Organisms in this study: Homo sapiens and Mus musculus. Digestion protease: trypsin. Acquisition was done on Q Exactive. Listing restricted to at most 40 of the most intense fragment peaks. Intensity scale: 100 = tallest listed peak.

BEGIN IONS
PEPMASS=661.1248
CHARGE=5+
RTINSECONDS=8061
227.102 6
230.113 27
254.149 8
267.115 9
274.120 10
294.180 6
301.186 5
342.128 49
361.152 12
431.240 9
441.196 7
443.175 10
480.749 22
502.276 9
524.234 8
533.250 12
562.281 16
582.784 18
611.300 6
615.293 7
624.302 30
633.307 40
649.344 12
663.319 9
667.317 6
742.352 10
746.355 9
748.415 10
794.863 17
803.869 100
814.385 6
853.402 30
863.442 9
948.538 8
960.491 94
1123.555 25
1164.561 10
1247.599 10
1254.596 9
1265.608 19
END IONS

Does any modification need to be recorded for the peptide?
Modifications to report: none.

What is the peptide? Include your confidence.
#1 ELVDRHGEEVTPEDVLSAAMYPDVFAHFK (firm)

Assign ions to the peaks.
- y2+, 294.180
- y3+, 431.240
- y4+, 502.276
- y5+, 649.344
- y6+, 748.415
- y7+, 863.442
- y8+, 960.491
- y8++, 480.749
- y9+, 1123.555
- y9++, 562.281
- y10+, 1254.596
- y11++, 663.319
- y13++, 742.352
- b9++, 533.250
- b10+, 1164.561
- b10++, 582.784
- b11+, 1265.608
- b11++, 633.307
- b13++, 746.355
- b14++, 803.869
- b15++, 853.402
- b11-H2O+, 1247.599
- b11-H2O++, 624.302
- b14-H2O++, 794.863
- int. PE, 227.102
- int. SAA, 230.113
- int. AAM, 274.120
- int. PED, 342.128
- int. SAAM, 361.152
- int. PEDV, 441.196
- int. TPED, 443.175
- int. PDVFAH, 667.317

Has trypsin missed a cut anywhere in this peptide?
1 altogether: after R5.

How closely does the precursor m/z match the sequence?
Theory gives m/z 661.1225; the error is then +3.5 ppm.